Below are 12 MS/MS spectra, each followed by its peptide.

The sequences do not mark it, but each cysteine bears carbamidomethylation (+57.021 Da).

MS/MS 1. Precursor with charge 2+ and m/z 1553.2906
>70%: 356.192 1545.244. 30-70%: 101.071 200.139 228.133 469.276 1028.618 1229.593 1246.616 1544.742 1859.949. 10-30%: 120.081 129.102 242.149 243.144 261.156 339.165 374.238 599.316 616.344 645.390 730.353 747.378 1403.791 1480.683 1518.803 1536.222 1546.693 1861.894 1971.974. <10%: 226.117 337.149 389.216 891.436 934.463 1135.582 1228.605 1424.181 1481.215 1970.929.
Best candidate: NLQLFMENKQPEDDLFDRLNTGILNK (prob. 90%)
Mods: none | Formula: C136H217N37O44S | Error: +2.1 ppm
Peaks accounted for:
  101.071 immonium Q
  120.081 immonium F
  129.102 y1-H2O
  200.139 a2
  226.117 int QP
  228.133 b2
  242.149 int LQ
  243.144 y2-H2O
  261.156 y2
  339.165 b3-NH3
  356.192 b3
  374.238 y3
  389.216 int QLF
  469.276 b4
  599.316 b5-NH3
  616.344 b5
  645.390 y6
  730.353 b6-NH3
  747.378 b6
  1028.618 y9
  1228.605 b10-H2O
  1229.593 b10-NH3
  1246.616 b10
  1403.791 y12
  1859.949 y16

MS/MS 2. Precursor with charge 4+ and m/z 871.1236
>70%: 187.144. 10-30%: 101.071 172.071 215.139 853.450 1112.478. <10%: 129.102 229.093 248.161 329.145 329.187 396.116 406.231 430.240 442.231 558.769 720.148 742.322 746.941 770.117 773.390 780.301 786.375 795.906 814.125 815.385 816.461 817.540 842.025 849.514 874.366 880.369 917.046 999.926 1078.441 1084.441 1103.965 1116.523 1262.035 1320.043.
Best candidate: TLNGGSDAQDGNQPQHNGESNEDSKDNHEASTK (prob. 90%)
Mods: none | Formula: C135H209N47O62 | Error: +0.2 ppm
Peaks accounted for:
  101.071 immonium Q
  129.102 y1-H2O
  172.071 int NG
  187.144 a2
  215.139 b2
  229.093 int NGG
  248.161 y2
  329.187 b3
  406.231 y4
  558.769 y10^2
  786.375 y7
  874.366 y16^2
  999.926 y18^2
  1103.965 y20-NH3^2
  1112.478 y20^2
  1116.523 y10
  1262.035 y23^2

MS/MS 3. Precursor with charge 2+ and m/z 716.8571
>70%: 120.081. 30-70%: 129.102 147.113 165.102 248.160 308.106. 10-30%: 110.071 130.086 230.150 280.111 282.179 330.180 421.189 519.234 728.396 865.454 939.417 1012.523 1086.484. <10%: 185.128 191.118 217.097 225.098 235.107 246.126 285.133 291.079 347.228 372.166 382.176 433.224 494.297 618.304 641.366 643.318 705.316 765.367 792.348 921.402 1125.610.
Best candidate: FCLFHSFFVTK (prob. 99%)
Mods: only the fixed ones | Formula: C71H97N15O15S | Error: -0.9 ppm
Peaks accounted for:
  110.071 immonium H
  120.081 immonium F
  129.102 y1-H2O
  130.086 y1-NH3
  147.113 y1
  217.097 int SF-H2O
  225.098 int HS
  230.150 y2-H2O
  235.107 int SF
  248.160 y2
  280.111 a2
  285.133 int FH
  308.106 b2
  347.228 y3
  372.166 int FHS
  382.176 int SFF
  421.189 b3
  494.297 y4
  519.234 int FHSF
  641.366 y5
  643.318 y10^2
  705.316 b5
  728.396 y6
  792.348 b6
  865.454 y7
  921.402 b7-H2O
  939.417 b7
  1012.523 y8
  1086.484 b8
  1125.610 y9

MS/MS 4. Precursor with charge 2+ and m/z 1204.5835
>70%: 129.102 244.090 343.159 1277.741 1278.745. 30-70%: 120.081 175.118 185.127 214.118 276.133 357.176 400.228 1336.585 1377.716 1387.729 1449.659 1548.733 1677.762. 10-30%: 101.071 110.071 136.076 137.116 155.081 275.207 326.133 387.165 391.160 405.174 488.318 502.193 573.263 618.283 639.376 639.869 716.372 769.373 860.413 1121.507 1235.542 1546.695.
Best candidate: VNEFGALEVITDENEMENVKK (prob. 90%)
Mods: none | Formula: C103H166N26O38S | Error: -2.2 ppm
Peaks accounted for:
  120.081 immonium F
  129.102 y1-H2O
  214.118 b2
  275.207 y2
  276.133 int FGA
  326.133 b3-NH3
  343.159 b3
  391.160 int NEF
  405.174 int EFGA
  488.318 y4
  618.283 b6
  860.413 b8
  1235.542 y10
  1336.585 y11
  1449.659 y12
  1548.733 y13
  1677.762 y14

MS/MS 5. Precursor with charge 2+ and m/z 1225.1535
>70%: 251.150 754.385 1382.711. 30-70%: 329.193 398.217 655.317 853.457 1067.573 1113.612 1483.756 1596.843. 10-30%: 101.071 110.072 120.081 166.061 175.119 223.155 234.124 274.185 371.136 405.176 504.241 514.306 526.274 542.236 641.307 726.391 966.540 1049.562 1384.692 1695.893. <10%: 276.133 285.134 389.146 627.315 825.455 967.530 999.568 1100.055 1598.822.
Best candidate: LHFQEVVLTPGDNPQFLGKPGR (prob. 99%)
Mods: none | Formula: C112H173N31O31 | Error: +0.4 ppm
Peaks accounted for:
  101.071 immonium Q
  110.072 immonium H
  120.081 immonium F
  175.119 y1
  223.155 a2
  251.150 b2
  276.133 int FQ
  285.134 int HF
  329.193 y3
  398.217 b3
  405.176 int FQE
  504.241 int FQEV
  514.306 y5
  526.274 b4
  542.236 int HFQE
  655.317 b5
  726.391 a6
  754.385 b6
  825.455 a7
  853.457 b7
  966.540 b8
  999.568 y9
  1049.562 b9-H2O
  1067.573 b9
  1113.612 y10
  1382.711 y13
  1483.756 y14
  1596.843 y15
  1695.893 y16

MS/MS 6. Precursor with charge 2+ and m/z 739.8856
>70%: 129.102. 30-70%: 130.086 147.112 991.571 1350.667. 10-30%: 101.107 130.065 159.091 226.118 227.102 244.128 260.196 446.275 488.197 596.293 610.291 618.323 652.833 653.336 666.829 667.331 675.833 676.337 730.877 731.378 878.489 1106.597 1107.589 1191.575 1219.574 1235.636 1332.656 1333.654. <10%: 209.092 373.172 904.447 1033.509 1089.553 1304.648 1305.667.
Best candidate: KDEDLFREWLK (prob. 99%)
Mods: none | Formula: C68H103N17O20 | Error: +0.1 ppm
Peaks accounted for:
  101.107 a1
  129.102 y1-H2O
  130.086 y1-NH3
  147.112 y1
  159.091 immonium W
  226.118 b2-H2O
  227.102 b2-NH3
  244.128 b2
  260.196 y2
  373.172 b3
  446.275 y3
  488.197 b4
  610.291 b9^2
  618.323 y9^2
  666.829 b10^2
  667.331 y10-NH3^2
  675.833 y10^2
  676.337 y10^2 M+1
  730.877 precursor-H2O^2
  731.378 precursor-NH3^2
  878.489 y6
  904.447 b7
  991.571 y7
  1106.597 y8
  1191.575 a9
  1219.574 b9
  1235.636 y9
  1332.656 b10
  1333.654 b10 M+1
  1350.667 y10

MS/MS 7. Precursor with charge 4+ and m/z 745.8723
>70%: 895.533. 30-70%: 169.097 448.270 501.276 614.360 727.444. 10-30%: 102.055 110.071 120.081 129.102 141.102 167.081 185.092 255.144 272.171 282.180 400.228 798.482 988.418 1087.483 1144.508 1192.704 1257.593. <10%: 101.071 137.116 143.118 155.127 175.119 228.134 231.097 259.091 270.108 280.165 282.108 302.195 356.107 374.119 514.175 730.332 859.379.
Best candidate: KTQEQDEEVGLGTEEDPSLPALLTQPR (prob. 99%)
Mods: none | Formula: C126H206N34O49 | Error: -2.4 ppm
Peaks accounted for:
  101.071 immonium Q
  102.055 immonium E
  141.102 int PA-CO
  167.081 int PS-H2O
  169.097 int PA
  175.119 y1
  185.092 int PS
  228.134 int GLG
  231.097 int TE
  255.144 y2-NH3
  259.091 int EE
  272.171 y2
  282.180 int LPA
  356.107 int DEE-H2O
  374.119 int DEE
  400.228 y3
  448.270 y8^2
  501.276 y4
  614.360 y5
  727.444 y6
  730.332 b6
  798.482 y7
  859.379 b7
  895.533 y8
  988.418 b8
  1087.483 b9
  1144.508 b10
  1192.704 y11
  1257.593 b11

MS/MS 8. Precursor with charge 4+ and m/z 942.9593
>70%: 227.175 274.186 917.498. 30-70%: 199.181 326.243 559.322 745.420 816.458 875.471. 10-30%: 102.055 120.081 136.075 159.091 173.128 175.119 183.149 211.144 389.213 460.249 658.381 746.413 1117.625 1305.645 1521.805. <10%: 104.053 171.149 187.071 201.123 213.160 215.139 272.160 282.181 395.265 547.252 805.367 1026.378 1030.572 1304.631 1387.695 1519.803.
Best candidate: LLVVSLEEAWPLHGDCETDAEEGTSLTASVVADVR (prob. 90%)
Mods: only the fixed ones | Formula: C162H258N42O59S | Error: -3.2 ppm
Peaks accounted for:
  102.055 immonium E
  159.091 immonium W
  173.128 int SL-CO
  175.119 y1
  183.149 int PL-CO
  187.071 int DA
  199.181 a2
  201.123 int SL
  211.144 int PL
  213.160 int LV
  215.139 int LT
  227.175 b2
  274.186 y2
  326.243 b3
  389.213 y3
  460.249 y4
  559.322 y5
  658.381 y6
  745.420 y7
  816.458 y8
  917.498 y9
  1030.572 y10
  1117.625 y11
  1387.695 y14-NH3

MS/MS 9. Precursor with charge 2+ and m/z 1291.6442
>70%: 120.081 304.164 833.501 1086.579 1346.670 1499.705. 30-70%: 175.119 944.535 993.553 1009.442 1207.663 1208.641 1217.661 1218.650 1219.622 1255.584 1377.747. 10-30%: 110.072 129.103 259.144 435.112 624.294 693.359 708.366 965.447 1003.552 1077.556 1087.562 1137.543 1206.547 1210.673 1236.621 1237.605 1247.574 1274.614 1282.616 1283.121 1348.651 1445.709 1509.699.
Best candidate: [Gln->pyro-Glu]-QLTQTTHTDKVPGDEDKGINVFR (prob. 90%)
Mods: cyclisation to pyroglutamate on the N-terminus | Formula: C111H176N32O39 | Error: -1.3 ppm
Peaks accounted for:
  110.072 immonium H
  120.081 immonium F
  175.119 y1
  833.501 y7
  1009.442 b9
  1077.556 y9
  1137.543 b10
  1236.621 b11
  1282.616 precursor-H2O^2
  1283.121 precursor-NH3^2
  1346.670 y12

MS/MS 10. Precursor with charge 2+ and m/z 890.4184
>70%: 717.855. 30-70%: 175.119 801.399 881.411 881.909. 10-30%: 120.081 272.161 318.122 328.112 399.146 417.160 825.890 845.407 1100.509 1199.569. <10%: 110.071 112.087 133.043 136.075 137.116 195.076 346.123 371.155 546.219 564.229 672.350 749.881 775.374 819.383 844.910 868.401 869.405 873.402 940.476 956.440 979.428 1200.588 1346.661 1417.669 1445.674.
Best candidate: ETDAFVCRPNAALCR (prob. 99%)
Mods: only the fixed ones | Formula: C73H118N24O24S2 | Error: +1.7 ppm
Peaks accounted for:
  112.087 immonium R-NH3
  120.081 immonium F
  133.043 immonium C(cam)
  175.119 y1
  318.122 y2-NH3
  328.112 b3-H2O
  346.123 b3
  399.146 b4-H2O
  417.160 b4
  546.219 b5-H2O
  564.229 b5
  717.855 y12^2
  775.374 y13^2
  801.399 y7
  825.890 y14^2
  881.411 precursor-H2O^2
  881.909 precursor-NH3^2
  940.476 y8-NH3
  979.428 b8
  1100.509 y9-NH3
  1199.569 y10-NH3
  1417.669 y12-NH3
  1445.674 b13

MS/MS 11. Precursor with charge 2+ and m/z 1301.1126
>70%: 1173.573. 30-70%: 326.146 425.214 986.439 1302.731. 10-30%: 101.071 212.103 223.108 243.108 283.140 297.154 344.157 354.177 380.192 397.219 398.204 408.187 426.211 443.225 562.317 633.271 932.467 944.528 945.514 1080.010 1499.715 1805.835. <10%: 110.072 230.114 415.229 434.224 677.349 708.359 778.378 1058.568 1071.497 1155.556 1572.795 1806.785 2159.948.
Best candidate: GGQTVPGQAPLCFDPGSPASDKTEGK (prob. 90%)
Mods: only the fixed ones | Formula: C110H173N31O40S | Error: -2.7 ppm
Peaks accounted for:
  101.071 immonium Q
  212.103 int QT-H2O
  230.114 int QT
  243.108 b3
  283.140 int PGQ
  297.154 int QAP
  326.146 b4-H2O
  344.157 b4
  354.177 int PGQA
  415.229 a5
  425.214 b5-H2O
  434.224 y4
  443.225 b5
  562.317 y5
  633.271 int PLCFD
  677.349 y6
  778.378 b9-H2O
  932.467 y9
  1071.497 y21-NH3^2
  1080.010 y21^2
  1155.556 y12-H2O
  1173.573 y12
  1805.835 y17

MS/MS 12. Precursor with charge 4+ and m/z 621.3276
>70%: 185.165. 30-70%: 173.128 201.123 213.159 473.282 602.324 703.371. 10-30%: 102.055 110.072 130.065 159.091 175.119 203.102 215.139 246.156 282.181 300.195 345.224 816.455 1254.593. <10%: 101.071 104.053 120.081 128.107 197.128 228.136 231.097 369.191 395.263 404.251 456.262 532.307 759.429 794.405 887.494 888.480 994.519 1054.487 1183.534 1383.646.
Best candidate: LVSIVDSLHLEMEEALTEQVAR (prob. 90%)
Mods: none | Formula: C107H180N28O37S | Error: +1.1 ppm
Peaks accounted for:
  101.071 immonium Q
  102.055 immonium E
  104.053 immonium M
  110.072 immonium H
  173.128 int SI-CO
  175.119 y1
  185.165 a2
  197.128 int LT-H2O
  201.123 int SI
  203.102 int TE-CO
  213.159 b2
  215.139 int LT
  228.136 int QV
  231.097 int TE
  246.156 y2
  282.181 b3-H2O
  345.224 y3
  395.263 b4-H2O
  473.282 y4
  602.324 y5
  703.371 y6
  816.455 y7
  887.494 y8

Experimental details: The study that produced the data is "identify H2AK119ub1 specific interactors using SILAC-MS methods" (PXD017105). The origin of the sample is Homo sapiens. Recorded for this sample: strain: HEK293T; material: nuclear extract pull-down; extract: mononucleosome pull-down, in-gel digest; bait: H2AK119ub1 mononucleosome and unmodified H2A mononucleosome mixed. Digestion enzyme: trypsin. Spectra from Q Exactive, fragmentation method HCD.